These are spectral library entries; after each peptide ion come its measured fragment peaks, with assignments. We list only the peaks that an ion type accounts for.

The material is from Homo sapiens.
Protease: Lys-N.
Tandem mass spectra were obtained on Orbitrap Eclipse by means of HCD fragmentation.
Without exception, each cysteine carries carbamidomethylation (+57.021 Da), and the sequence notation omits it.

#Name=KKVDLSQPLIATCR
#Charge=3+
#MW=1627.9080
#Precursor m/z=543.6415
            m/z    Relative (%)      assignment
-----------------------------------------------
        129.102             100            b2++
        175.119               5              y1
        183.149              23      int. PL-CO
        201.123               6         int. LS
        211.143              16         int. PL
        216.097               5         int. SQ
        391.230               5        b7-H2O++
        415.734              13            y7++
        436.197              13              y3
        448.765               5            b8++
        453.278              18          b4-H2O
        507.231              54              y4
        537.634               5   parent-H2O+++
        584.379               6              b5
        620.318              84              y5
        671.406               7              b6
        733.401              18              y6
        799.465              27              b7
        830.455              53              y7
Estimated probability: 0.99

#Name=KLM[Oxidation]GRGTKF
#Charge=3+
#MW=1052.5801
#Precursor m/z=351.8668
            m/z    Relative (%)      assignment
-----------------------------------------------
        120.081             100      F immonium
        129.113               3      R immonium
        166.086              34              y1
        225.160               3          b2-NH3
        294.182               4              y2
        330.537               3 parent-CH4SO+++
        346.191              28   parent-NH3+++
        372.198               3          b3-NH3
        374.708              15      y7-CH4SO++
        380.711              10            b7++
        406.709               8            y7++
        431.249              30      y8-CH4SO++
        436.245               7        b8-NH3++
        444.758               5            b8++
        454.737              10        y8-NH3++
        463.249              20            y8++
        665.367              13              y6
        696.414              19        b7-CH4SO
        743.376               2          b7-NH3
        748.411               9        y7-CH4SO
        760.411              10              b7
        812.407               5              y7
Estimated probability: 0.99

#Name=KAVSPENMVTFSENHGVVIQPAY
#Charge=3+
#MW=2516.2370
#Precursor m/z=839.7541
            m/z    Relative (%)      assignment
-----------------------------------------------
        120.081              21      F immonium
        136.076              20      Y immonium
        141.102              41        b3-H2O++
        169.097              78         int. PA
        182.082              13              y1
        185.092               7         int. SP
        253.118              19              y2
        299.208              12              b3
        350.170             100              y3
        386.238              18              b4
        460.219              11          y4-H2O
        612.338               7              b6
        829.435               7          y8-NH3
        836.402               8           b15++
        857.411              19              b8
        864.900              43           b16++
        905.939              10       b17-NH3++
        914.436              77           b17++
        954.955               8       b18-H2O++
        955.474              14       b18-NH3++
        956.478              21              b9
        963.972              65           b18++
        964.471              91   b18++ isotope
       1011.498              10       b19-H2O++
       1020.522              38           b19++
       1084.552              38           b20++
       1534.716               8             b14
Estimated probability: 0.99